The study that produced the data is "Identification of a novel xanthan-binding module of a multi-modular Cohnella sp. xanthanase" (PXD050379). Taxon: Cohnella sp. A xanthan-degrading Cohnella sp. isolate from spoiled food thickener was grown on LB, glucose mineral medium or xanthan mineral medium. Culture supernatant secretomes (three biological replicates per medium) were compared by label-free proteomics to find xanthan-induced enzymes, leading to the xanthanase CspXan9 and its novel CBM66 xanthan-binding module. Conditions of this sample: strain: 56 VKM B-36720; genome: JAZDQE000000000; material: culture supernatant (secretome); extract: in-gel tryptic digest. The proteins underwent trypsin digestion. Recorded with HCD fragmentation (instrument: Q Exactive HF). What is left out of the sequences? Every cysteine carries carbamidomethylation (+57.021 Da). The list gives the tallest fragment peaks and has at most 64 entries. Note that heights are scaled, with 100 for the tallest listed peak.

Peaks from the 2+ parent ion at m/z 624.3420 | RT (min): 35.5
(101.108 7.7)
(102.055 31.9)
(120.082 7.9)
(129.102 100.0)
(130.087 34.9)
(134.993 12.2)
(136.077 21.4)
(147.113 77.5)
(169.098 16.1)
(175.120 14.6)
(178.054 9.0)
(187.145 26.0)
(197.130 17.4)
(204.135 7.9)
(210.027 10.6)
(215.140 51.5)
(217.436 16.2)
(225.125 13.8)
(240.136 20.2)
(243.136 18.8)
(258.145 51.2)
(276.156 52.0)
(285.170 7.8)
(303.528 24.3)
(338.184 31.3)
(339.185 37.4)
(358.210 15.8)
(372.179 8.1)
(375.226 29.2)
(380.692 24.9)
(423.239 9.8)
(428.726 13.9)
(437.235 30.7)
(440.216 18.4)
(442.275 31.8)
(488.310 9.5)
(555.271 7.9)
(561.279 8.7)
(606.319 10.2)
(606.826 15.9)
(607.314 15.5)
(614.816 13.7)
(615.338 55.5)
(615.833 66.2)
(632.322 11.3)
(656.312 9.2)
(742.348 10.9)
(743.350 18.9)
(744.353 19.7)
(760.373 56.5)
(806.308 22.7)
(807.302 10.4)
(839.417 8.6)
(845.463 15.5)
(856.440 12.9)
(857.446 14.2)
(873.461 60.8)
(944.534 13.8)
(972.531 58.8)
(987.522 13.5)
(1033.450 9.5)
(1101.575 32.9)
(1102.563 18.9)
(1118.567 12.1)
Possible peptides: {"QRFEAQLVEK": "very high, 99%"}
Molecular formula: C55H90N16O17; Calculated monoisotopic mass: 1246.6670 Da; Error: +2.0 ppm; Share of listed intensity explained: 59%; Protein: Lysine--tRNA ligase (lysS, A0ABT6TR65); Residues: 440-449; Observed mass: 1246.669 Da
Peak identities: 101.108 (imm. K) | 102.055 (imm. E) | 120.082 (imm. F) | 129.102 (y1-H2O) | 130.087 (y1-NH3) | 147.113 (y1) | 258.145 (y2-H2O) | 276.156 (y2) | 285.170 (b2) | 372.179 (b6-NH3^2+) | 375.226 (y3) | 380.692 (b6^2+) | 437.235 (b7^2+) | 488.310 (y4) | 561.279 (b4) | 615.338 (precursor-H2O^2+) | 615.833 (precursor-NH3^2+) | 632.322 (b5) | 743.350 (b6-NH3) | 760.373 (b6) | 845.463 (a7) | 856.440 (b7-NH3) | 857.446 (b7-NH3 M+1) | 873.461 (b7) | 944.534 (a8) | 972.531 (b8) | 1101.575 (b9)